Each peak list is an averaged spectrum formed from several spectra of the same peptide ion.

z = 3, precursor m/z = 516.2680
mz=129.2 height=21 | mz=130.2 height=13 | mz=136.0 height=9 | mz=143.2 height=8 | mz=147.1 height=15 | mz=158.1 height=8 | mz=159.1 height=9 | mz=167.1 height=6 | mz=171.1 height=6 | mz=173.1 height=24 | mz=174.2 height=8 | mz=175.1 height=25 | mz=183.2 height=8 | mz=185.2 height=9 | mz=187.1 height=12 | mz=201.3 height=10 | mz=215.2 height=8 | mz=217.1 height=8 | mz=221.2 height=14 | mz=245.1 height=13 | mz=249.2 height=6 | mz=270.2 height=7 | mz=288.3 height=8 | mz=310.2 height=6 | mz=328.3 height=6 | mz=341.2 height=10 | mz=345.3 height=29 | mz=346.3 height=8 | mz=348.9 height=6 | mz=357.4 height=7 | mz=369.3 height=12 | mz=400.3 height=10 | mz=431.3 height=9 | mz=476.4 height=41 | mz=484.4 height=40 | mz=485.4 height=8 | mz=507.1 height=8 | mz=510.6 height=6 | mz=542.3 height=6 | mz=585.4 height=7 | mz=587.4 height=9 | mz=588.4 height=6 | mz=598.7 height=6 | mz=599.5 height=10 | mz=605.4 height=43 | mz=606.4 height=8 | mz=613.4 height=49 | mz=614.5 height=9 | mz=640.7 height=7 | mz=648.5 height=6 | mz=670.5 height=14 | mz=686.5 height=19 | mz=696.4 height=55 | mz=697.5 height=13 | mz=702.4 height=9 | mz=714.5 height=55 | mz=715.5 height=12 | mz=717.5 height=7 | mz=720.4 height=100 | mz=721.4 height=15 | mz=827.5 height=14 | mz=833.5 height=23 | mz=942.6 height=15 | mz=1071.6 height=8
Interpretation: RIVDETLDEMGLR
Posterior probability: 99%
Alternatives: nothing close
Modifications: none
Calculated mass: 1545.7821 Da
Explained intensity: 63%
Bond coverage: 10 of 12
Peak labels: 129.2 = a1, 158.1 = y1-NH3, 173.1 = y3 2+, 175.1 = y1, 185.2 = b3 2+, 288.3 = y2, 328.3 = y3-NH3, 341.2 = a3, 345.3 = y3, 348.9 = b6-H2O 2+, 369.3 = b3, 476.4 = y4, 484.4 = b4, 485.4 = b4 13C, 585.4 = a5, 587.4 = y5-H2O, 605.4 = y5, 606.4 = y5 13C, 613.4 = b5, 614.5 = b5 13C, 702.4 = y6-H2O, 714.5 = b6, 715.5 = b6 13C, 720.4 = y6, 721.4 = y6 13C, 827.5 = b7, 833.5 = y7, 942.6 = b8, 1071.6 = b9

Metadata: Biological source: Zea mays. Fragmentation mode: HCD. Fragments were measured at unit resolution, so match them within 0.5 m/z.